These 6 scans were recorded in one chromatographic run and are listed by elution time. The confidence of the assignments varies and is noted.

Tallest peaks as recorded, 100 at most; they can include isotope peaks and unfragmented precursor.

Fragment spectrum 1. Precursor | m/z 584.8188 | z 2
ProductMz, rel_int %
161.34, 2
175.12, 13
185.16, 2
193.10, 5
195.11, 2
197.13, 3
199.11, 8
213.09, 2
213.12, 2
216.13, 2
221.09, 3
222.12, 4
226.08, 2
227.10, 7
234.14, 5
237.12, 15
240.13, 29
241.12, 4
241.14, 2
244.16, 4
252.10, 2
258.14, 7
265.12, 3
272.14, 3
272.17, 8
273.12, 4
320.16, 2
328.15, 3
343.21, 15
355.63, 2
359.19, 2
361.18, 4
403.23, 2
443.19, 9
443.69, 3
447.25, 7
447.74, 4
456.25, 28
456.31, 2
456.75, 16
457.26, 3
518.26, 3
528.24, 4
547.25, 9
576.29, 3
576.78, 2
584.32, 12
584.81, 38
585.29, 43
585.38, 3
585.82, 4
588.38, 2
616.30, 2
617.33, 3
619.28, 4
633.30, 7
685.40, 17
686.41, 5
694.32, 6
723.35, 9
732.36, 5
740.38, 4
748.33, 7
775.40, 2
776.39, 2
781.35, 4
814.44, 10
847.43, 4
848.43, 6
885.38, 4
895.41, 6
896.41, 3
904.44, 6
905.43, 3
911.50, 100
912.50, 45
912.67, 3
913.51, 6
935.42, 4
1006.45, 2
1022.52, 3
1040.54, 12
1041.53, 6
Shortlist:
- KEPETQLAPR 99%
Precursor error: -1.5 ppm
Cleavages seen: 7 of 9
Labelled peaks: y(1) +R 175.12, y(2) +P 272.17, y(3) +A 343.21, y(6) +TQL 685.40, y(7) +E 814.44, y(8) +P 911.50, y(8)(2+) 456.25, y(9) +E 1040.54, b(2) +KE 258.14, y(8)-18(2+) 447.25, y(8)-17(2+) 447.74, y(9)-18 1022.52, b(2)-18 240.13, b(2)-17 241.12, int EP-28 199.11, int EP 227.10, int PET 328.15, b(2)-18 isotope 241.14, y(6) isotope 686.41, y(8) isotope 912.50, y(8) 2nd isotope 913.51
Further peaks fit a co-eluting peptide: SGENSFADGER (2+, m/z 584.75): y(3) 361.18, y(5) 547.25, y(6) 694.32, y(7) 781.35

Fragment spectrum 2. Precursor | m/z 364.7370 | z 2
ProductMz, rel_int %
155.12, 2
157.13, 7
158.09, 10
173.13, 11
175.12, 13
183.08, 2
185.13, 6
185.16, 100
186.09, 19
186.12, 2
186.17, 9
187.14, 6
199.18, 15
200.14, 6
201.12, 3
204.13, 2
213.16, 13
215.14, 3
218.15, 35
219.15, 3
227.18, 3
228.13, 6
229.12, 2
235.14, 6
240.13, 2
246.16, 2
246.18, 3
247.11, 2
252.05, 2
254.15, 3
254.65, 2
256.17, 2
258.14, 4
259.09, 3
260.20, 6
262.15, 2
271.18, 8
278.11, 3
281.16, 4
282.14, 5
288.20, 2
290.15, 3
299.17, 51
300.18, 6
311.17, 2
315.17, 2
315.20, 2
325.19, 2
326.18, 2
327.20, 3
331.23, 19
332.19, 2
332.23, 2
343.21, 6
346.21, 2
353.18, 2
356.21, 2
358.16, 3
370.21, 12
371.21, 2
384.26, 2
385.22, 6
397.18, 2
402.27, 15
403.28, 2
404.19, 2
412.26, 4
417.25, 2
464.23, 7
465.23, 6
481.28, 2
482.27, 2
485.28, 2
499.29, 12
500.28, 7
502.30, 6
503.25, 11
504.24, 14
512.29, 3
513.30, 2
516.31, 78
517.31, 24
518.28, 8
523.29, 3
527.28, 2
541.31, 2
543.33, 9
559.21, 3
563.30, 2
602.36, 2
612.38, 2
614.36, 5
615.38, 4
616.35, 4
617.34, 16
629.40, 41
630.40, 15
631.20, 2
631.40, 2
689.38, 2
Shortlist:
- VINALAK 60%
- something else 40%
Labelled peaks: y(2) +AK 218.15, y(3) +L 331.23, y(4) +A 402.27, y(5) +N 516.31, y(6) +I 629.40, y(6)(2+) 315.20, b(2) +VI 213.16, b(3) +N 327.20, y(2)-18 200.14, y(2)-17 201.12, y(5)-17 499.29, y(6)-17 612.38, a(2) 185.16, int AL-28 157.13, int NA-28 158.09, int AL 185.13, int NA 186.09, int IN 228.13, int ALA 256.17, int INA 299.17, int NALA 370.21, int INAL 412.26, a(2) isotope 186.17, y(2) isotope 219.15, int NALA isotope 371.21, y(4) isotope 403.28, y(5) isotope 517.31, y(6) isotope 630.40, y(6) 2nd isotope 631.40

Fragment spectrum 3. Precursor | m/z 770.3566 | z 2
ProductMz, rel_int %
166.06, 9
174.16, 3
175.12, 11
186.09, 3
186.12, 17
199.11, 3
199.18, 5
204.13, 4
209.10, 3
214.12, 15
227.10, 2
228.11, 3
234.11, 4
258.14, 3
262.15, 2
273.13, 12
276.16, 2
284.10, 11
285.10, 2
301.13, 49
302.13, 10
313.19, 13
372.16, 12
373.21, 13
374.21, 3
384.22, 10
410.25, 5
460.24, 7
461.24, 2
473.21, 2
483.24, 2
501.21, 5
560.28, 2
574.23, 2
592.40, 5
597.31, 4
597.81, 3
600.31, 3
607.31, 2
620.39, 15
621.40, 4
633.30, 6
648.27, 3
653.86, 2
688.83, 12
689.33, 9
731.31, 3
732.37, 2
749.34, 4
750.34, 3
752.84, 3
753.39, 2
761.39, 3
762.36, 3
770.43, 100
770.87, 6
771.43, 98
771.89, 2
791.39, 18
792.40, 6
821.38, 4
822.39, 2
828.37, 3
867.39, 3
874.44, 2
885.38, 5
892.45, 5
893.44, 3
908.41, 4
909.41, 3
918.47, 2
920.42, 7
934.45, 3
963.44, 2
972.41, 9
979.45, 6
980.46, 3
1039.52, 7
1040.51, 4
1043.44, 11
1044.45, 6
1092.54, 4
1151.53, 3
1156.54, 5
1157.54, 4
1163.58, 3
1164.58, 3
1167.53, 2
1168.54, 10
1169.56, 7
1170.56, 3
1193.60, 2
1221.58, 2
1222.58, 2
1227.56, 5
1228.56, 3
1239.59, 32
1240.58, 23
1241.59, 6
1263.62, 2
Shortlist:
- YHAEFTPSFSPEK 99%
Precursor error: -3.6 ppm
Cleavages seen: 10 of 12
Labelled peaks: y(2) +EK 276.16, y(3) +P 373.21, y(4) +S 460.24, y(5) +F 607.31, y(7) +PS 791.39, y(8) +T 892.45, y(9) +F 1039.52, y(10) +E 1168.54, y(11) +A 1239.59, y(12)(2+) +H 688.83, b(2) +YH 301.13, b(3) +A 372.16, b(4) +E 501.21, b(5) +F 648.27, b(6) +T 749.34, b(10) 1167.53, y(2)-18 258.14, y(8)-18 874.44, y(10)-17 1151.53, y(11)-18 1221.58, y(11)-17 1222.58, b(6)-18 731.31, b(7)-18 828.37, a(2) 273.13, a(4) 473.21, int TP 199.11, int HA 209.10, int PE 227.10, b(2) isotope 302.13, y(3) isotope 374.21, y(4) isotope 461.24, y(12)(2+) isotope 689.33, b(6) isotope 750.34, y(7) isotope 792.40, y(9) isotope 1040.51, y(11) isotope 1240.58, y(11) 2nd isotope 1241.59

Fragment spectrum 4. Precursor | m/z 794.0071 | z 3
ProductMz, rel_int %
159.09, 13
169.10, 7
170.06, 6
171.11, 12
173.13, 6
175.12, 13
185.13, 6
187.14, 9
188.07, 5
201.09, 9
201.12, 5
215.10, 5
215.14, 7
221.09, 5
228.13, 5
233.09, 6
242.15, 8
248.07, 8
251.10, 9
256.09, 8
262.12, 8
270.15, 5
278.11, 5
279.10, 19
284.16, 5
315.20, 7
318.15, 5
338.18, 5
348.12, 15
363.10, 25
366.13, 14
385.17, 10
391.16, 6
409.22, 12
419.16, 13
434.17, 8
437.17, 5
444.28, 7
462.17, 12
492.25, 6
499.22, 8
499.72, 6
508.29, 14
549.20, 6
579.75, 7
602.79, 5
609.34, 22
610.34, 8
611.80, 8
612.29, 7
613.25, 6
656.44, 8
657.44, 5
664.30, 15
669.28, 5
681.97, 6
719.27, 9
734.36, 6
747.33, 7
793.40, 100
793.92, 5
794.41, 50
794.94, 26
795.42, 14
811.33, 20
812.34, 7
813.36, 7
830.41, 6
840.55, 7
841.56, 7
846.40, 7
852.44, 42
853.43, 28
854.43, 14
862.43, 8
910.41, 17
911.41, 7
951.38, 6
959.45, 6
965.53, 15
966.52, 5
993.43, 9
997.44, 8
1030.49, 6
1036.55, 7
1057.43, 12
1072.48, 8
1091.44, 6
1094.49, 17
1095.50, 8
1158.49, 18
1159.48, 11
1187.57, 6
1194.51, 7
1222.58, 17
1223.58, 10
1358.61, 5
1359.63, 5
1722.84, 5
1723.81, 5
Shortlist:
- C(cam)SDVSSTVDASLTM(ox)VM(ox)GDDMVK 99%
Precursor error: +1.9 ppm
Cleavages seen: 12 of 21
Labelled peaks: y(4) 492.25, y(6) +GD 664.30, y(7) +M(ox) 811.33, y(8) +V 910.41, y(9) +M(ox) 1057.43, y(10) +T 1158.49, y(10)(2+) 579.75, y(12) +SL 1358.61, b(2) +C(cam)S 248.07, b(3) +D 363.10, b(4) +V 462.17, b(5) +S 549.20, b(9) 951.38, y(7)-64 747.33, y(8)-64 846.40, y(10)-64 1094.49, y(15)-18(2+) 813.36, b(7)-18 719.27, b(11)-18 1091.44, a(4) 434.17, y(7) isotope 812.34, y(8) isotope 911.41, y(10)-64 isotope 1095.50, y(10) isotope 1159.48, y(12) isotope 1359.63

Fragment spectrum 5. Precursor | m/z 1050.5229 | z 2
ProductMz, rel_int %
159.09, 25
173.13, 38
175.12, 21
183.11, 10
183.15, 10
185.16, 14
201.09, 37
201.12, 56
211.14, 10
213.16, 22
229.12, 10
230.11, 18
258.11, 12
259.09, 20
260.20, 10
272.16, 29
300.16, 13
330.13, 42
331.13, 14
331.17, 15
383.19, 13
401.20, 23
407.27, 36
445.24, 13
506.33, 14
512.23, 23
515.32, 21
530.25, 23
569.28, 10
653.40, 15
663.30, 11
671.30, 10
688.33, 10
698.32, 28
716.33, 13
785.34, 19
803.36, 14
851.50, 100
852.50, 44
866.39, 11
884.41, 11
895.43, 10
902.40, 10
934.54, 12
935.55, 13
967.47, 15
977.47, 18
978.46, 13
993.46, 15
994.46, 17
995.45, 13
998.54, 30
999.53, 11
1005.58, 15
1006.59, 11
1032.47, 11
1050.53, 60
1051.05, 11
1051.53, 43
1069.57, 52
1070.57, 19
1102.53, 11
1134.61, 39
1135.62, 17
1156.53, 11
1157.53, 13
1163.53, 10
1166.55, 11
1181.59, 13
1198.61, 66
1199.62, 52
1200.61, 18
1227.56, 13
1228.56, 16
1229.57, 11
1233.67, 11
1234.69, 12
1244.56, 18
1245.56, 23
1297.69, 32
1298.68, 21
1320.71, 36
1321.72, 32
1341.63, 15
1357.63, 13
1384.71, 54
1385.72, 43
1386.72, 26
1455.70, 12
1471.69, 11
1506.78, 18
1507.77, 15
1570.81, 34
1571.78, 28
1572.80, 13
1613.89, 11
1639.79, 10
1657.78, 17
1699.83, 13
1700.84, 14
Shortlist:
- TVAEEWSVEAM(ox)PTFVFLK 99%
Precursor error: +1.3 ppm
Cleavages seen: 14 of 17
Labelled peaks: y(2) +LK 260.20, y(3) +F 407.27, y(4) +V 506.33, y(5) +F 653.40, y(7) +PT 851.50, y(8) +M(ox) 998.54, y(9) +A 1069.57, y(10) +E 1198.61, y(11) +V 1297.69, y(12) +S 1384.71, y(13) +W 1570.81, y(14) +E 1699.83, b(2) +TV 201.12, b(3) +A 272.16, b(4) +E 401.20, b(5) +E 530.25, b(6) +W 716.33, b(7) +S 803.36, y(8)-64 934.54, y(9)-64 1005.58, y(10)-64 1134.61, y(10)-17 1181.59, y(12)-64 1320.71, b(2)-18 183.11, b(4)-18 383.19, b(5)-18 512.23, b(6)-18 698.32, b(7)-18 785.34, b(8)-18 884.41, a(2) 173.13, a(6) 688.33, int AE 201.09, int VE 229.12, int EE 259.09, int VAE 300.16, int AEE 330.13, int PTFV 445.24, imm. W 159.09, int AEE isotope 331.13, y(7) isotope 852.50, y(8) isotope 999.53, y(9)-64 isotope 1006.59, y(10)-64 isotope 1135.62, y(12)-64 isotope 1321.72, y(12) isotope 1385.72, y(12) 2nd isotope 1386.72, y(14) isotope 1700.84

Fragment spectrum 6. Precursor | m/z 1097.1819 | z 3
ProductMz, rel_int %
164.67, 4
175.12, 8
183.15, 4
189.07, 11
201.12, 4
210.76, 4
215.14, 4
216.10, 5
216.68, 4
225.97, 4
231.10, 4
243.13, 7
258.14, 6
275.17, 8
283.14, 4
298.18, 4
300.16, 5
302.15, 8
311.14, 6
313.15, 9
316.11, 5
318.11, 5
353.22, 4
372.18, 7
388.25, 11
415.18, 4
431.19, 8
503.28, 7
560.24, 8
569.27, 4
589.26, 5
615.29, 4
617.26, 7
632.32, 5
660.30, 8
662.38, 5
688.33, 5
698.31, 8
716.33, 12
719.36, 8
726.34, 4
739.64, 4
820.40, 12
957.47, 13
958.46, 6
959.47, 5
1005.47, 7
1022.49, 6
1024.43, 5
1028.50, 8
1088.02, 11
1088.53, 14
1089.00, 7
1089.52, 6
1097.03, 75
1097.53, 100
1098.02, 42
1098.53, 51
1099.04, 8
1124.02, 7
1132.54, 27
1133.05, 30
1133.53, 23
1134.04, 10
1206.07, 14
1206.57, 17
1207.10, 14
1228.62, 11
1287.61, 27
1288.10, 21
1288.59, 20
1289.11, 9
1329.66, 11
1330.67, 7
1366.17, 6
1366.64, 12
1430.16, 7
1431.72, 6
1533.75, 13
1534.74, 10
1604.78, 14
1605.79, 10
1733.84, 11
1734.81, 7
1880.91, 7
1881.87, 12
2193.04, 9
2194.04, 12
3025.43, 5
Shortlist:
- GMLEEGVYFAPSQFEAGFTSLAHTSEDIQK 99%
Precursor error: -1.4 ppm
Cleavages seen: 23 of 29
Labelled peaks: y(2) +QK 275.17, y(3) +I 388.25, y(4) +D 503.28, y(5) +E 632.32, y(6) +S 719.36, y(7) +T 820.40, y(8) +H 957.47, y(9) +A 1028.50, y(11) +SL 1228.62, y(12) +T 1329.66, y(14) +GF 1533.75, y(15) +A 1604.78, y(16) +E 1733.84, y(17) +F 1880.91, y(20) +PSQ 2193.04, y(21)(2+) +A 1132.54, y(22)(2+) +F 1206.07, y(23)(2+) +Y 1287.61, y(26)(2+) +EGV 1430.16, b(2) +GM 189.07, b(3) +L 302.15, b(4) +E 431.19, b(5) +E 560.24, b(6) +G 617.26, b(7) +V 716.33, y(2)-17 258.14, y(5)-17 615.29, y(20)-18(2+) 1088.02, y(21)-17(2+) 1124.02, b(7)-18 698.31, a(6) 589.26, a(7) 688.33, int SL 201.12, int LE-28 215.14, int SQ 216.10, int LE 243.13, int YF-28 283.14, int YF 311.14, int PSQ 313.15, int EEG 316.11, int LEE 372.18, int EEGV 415.18, y(8) isotope 958.46, y(8) 2nd isotope 959.47, y(20)-18(2+) isotope 1088.53, y(21)(2+) isotope 1133.05, y(22)(2+) isotope 1206.57, y(23)(2+) isotope 1288.10, y(23)(2+) 2nd isotope 1288.59, y(12) isotope 1330.67, y(14) isotope 1534.74, y(15) isotope 1605.79, y(20) isotope 2194.04

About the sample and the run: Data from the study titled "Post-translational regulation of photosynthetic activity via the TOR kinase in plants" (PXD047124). The sample was sourced from Nicotiana benthamiana. Agroinfiltrated leaves; biotin-labelled proteins enriched on streptavidin beads, or GFP-fusions immunoprecipitated with anti-GFP nanobody beads; on-bead or S-trap trypsin digestion; C18 nanoLC, Q Exactive Plus positive mode, top-10 DDA. Conditions of this sample: material: leaf; treatment: biotin labelling; time: 2 h; extract: streptavidin enrichment of biotinylated proteins. The sample was digested using trypsin. How were the ions fragmented? By HCD.